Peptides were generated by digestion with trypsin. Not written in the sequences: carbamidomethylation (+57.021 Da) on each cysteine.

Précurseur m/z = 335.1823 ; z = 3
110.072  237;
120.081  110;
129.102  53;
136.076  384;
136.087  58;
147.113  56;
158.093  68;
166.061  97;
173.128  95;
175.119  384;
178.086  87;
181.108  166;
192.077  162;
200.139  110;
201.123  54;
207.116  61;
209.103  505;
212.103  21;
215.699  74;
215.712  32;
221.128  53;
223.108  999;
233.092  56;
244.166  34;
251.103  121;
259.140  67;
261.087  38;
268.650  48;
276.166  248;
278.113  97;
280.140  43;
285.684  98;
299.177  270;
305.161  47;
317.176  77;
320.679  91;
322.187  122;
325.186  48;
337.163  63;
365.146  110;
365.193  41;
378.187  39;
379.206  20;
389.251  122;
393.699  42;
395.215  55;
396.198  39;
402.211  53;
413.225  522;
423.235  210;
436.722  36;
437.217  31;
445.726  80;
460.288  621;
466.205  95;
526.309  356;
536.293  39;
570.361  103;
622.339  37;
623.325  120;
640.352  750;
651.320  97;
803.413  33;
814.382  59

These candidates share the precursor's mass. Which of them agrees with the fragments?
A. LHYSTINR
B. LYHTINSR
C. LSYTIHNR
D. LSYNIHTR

LSYNIHTR, labeled D.

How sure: 0.99
Matched peaks:
y1 175.119
y2 276.166
y3 413.225
y3²⁺ 207.116
y4 526.309
y5 640.352
y5²⁺ 320.679
y6 803.413
y6²⁺ 402.211
y7²⁺ 445.726
b2 201.123
y1-NH3 158.093
y2-NH3 259.140
y3-H2O 395.215
y3-NH3 396.198
y5-H2O 622.339
y5-NH3 623.325
y6-NH3²⁺ 393.699
y7-H2O²⁺ 436.722
y7-NH3²⁺ 437.217
a2 173.128
SY-CO internal 223.108
SY-H2O internal 233.092
SY internal 251.103
YN internal 278.113
SYN internal 365.146
NIH internal 365.193
immonium H 110.072
immonium Y 136.076